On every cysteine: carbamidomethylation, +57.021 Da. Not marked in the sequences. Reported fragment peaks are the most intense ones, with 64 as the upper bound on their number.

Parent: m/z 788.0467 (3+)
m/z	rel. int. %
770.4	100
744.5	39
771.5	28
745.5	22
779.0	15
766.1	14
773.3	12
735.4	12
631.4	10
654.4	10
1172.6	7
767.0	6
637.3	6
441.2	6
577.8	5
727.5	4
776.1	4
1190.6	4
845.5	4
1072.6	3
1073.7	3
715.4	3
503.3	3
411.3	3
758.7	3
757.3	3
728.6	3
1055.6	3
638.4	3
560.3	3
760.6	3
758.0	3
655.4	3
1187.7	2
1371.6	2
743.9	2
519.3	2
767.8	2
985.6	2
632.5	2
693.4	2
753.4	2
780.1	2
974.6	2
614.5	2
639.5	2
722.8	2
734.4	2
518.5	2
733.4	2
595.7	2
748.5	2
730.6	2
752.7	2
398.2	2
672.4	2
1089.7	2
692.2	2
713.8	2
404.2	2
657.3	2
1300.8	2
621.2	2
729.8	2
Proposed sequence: [+43.0058]-GLGIEKDDTTVTDEDVQNELK
How sure: 25%
Neutral mass: 2361.118 Da
Ions assigned: 503.3 is y4, 631.4 is y5 +Q, 845.5 is y7 +DV, 1190.6 is y10 +TDE, 1172.6 is b11, 654.4 is y17-H2O(3+), 1055.6 is b10-H2O, 577.8 is b11-H2O(2+), 1371.6 is b13-NH3, 632.5 is y5 isotope

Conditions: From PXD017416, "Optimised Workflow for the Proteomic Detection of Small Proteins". The sample was taken from Bacillus subtilis subsp. subtilis str. 168. Experimental condition: strain: 168 trp+; material: cells; extract: Lys-C digest; method: LTQ Orbitrap Elite, CID. Fragmentation by CID. Expect fragment mass errors of up to 0.5 m/z.